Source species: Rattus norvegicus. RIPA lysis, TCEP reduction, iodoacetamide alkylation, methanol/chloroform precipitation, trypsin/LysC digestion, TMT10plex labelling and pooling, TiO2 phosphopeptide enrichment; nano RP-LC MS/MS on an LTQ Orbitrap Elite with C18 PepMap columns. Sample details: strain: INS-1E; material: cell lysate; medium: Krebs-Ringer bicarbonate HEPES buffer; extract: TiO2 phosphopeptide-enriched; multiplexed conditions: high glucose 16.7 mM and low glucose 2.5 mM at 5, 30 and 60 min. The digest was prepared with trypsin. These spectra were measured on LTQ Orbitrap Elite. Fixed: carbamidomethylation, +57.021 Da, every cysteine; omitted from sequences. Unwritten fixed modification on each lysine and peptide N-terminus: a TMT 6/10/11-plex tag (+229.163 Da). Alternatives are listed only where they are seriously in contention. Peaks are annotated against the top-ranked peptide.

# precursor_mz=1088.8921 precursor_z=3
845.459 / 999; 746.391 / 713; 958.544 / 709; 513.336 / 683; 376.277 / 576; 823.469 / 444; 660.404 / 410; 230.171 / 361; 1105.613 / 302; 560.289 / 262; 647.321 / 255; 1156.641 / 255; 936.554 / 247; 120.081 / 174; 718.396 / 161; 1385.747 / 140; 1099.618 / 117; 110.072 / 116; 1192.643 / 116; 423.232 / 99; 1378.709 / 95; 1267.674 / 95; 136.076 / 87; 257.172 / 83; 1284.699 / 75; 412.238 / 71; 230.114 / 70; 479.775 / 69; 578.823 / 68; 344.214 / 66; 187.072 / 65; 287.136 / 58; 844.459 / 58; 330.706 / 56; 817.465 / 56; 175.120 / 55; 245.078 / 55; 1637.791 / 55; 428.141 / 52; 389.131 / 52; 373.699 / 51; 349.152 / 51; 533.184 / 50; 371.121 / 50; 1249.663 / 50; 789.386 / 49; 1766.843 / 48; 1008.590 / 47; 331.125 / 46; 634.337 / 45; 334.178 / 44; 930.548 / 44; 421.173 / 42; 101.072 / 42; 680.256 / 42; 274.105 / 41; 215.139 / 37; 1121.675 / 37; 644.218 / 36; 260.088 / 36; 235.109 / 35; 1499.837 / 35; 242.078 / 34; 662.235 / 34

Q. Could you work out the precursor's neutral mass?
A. 3263.654 Da, calculated as (m/z − 1.00728) × 3.

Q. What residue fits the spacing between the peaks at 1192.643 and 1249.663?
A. Between the peaks lies a gap of 57.020, matching glycine (G), for which the residue mass is 57.021.

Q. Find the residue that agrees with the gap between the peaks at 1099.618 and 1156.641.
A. Gap: 57.023 | Match: glycine (G) | Residue mass: 57.021

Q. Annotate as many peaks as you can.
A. 376.277 (y1 +K), 513.336 (y2 +H), 257.172 (y2^2), 660.404 (y3 +F), 330.706 (y3^2), 823.469 (y4 +Y), 412.238 (y4^2), 936.554 (y5 +I), 1099.618 (y6 +Y), 1156.641 (y7 +G), 578.823 (y7^2), 1284.699 (y8 +Q), 1385.747 (y9 +T), 344.214 (b1 +N), 560.289 (b3 +TD), 647.321 (b4 +S), 746.391 (b5 +V), 845.459 (b6 +V), 958.544 (b7 +I), 1105.613 (b8 +F), 1192.643 (b9 +S), 1249.663 (b10 +G), 1378.709 (b11 +E), 1637.791 (b14 +GSD), 1766.843 (b15 +E), 1267.674 (y8-NH3), 634.337 (y8-NH3^2), 718.396 (a5), 817.465 (a6), 930.548 (a7), 187.072 (internal GE), 215.139 (internal LT), 230.114 (internal TQ), 235.109 (internal FS), 242.078 (internal GSD-H2O), 245.078 (internal DE), 260.088 (internal GSD), 274.105 (internal SGE), 287.136 (internal TQG), 331.125 (internal SGEG), 334.178 (internal GYI), 349.152 (internal QGY), 389.131 (internal EGSD), 421.173 (internal FSGE), 101.072 (imm Q), 110.072 (imm H), 120.081 (imm F), 136.076 (imm Y), 230.171 (intact tag)

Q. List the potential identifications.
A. NTDSVVIFSGEGSDELTQGYIYFHK, probability 0.99

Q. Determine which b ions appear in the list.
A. b1, b3, b4, b5, b6, b7, b8, b9, b10, b11, b14 and b15.